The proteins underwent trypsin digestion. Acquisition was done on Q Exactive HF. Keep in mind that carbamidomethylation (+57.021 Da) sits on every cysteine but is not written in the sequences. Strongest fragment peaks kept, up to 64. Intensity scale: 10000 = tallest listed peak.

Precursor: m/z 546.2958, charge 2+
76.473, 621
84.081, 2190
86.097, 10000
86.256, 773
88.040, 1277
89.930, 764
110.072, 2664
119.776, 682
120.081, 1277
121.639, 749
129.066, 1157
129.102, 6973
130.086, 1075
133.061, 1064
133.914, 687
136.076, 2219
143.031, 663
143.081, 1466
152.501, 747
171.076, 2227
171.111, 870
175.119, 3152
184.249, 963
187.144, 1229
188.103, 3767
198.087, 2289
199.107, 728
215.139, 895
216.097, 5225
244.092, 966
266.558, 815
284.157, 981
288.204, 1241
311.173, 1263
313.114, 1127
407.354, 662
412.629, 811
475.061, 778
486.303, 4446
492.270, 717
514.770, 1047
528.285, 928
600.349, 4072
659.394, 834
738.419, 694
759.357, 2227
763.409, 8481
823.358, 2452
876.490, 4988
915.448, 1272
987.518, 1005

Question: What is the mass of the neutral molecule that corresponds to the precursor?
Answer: By the relation M = (m/z − 1.00728) × 2, M is 1090.577 Da.

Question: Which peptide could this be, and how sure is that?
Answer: NTLYNPTIR (confidence 99%)

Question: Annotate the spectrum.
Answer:
mz,ion
86.097,imm L/I
136.076,imm Y
171.111,internal PT-CO
175.119,y1
187.144,internal TL-CO
188.103,a2
198.087,b2-H2O
199.107,internal PT
215.139,internal TL
216.097,b2
288.204,y2
311.173,b3-H2O
486.303,y4
600.349,y5
763.409,y6
876.490,y7

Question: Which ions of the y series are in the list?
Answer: y1, y2, y4, y5, y6 and y7.

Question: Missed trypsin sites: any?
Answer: Count: 0.